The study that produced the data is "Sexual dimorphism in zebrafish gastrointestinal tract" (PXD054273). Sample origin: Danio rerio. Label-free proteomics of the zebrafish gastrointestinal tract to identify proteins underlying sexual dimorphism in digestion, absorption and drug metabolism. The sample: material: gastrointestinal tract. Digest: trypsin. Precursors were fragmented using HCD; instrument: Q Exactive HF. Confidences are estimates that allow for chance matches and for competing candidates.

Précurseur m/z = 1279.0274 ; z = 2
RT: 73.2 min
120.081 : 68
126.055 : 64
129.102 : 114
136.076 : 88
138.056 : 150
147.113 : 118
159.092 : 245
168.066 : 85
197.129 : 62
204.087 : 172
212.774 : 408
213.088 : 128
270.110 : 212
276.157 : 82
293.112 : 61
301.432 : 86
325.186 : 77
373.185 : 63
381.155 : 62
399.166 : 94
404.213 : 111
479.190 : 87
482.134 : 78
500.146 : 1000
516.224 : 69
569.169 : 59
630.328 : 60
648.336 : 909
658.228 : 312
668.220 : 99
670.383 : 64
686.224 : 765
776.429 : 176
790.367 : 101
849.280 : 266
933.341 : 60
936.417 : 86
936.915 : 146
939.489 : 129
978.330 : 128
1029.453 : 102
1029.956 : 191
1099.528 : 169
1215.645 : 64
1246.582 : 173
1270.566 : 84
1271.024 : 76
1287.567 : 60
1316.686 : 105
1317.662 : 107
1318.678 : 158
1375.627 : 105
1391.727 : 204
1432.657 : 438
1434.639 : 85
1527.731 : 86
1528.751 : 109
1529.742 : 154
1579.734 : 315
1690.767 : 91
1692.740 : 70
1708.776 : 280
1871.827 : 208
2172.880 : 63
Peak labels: 500.15 [b5] | 648.34 [y5] | 686.22 [b6] | 1432.66 [y11] | 1579.73 [y12] | 658.23 [a6] | 1708.78 [y13] | 849.28 [b7] | 159.09 [imm W] | 270.11 [internal-GPD] | 1871.83 [y14] | 1029.96 [y15++ M+1] | 776.43 [y6] | 1246.58 [y9] | 1099.53 [y8] | 936.92 [y14++ M+1] | 939.49 [y7] | 213.09 [internal-PD] | 978.33 [b8] | 147.11 [y1] | 129.10 [y1-H2O] | 404.21 [y3] | 1375.63 [y10] | 1029.45 [y15++] | 790.37 [y12++] | 668.22 [b6-H2O] | 399.17 [internal-PDW] | 1690.77 [y13-H2O] | 136.08 [imm Y] | 479.19 [internal-WYE] | 936.42 [y14++] | 276.16 [y2] | 482.13 [b5-H2O] | 120.08 [imm F] | 373.19 [internal-PFQ] | 293.11 [internal-YE] | 630.33 [y5-H2O]
Sequences that fit:
  C[Pyro-carbamidomethyl]SGPDWYEFGEFC[Carbamidomethyl]YKPFQEK (moderate)
Observed mass: 2556.040 Da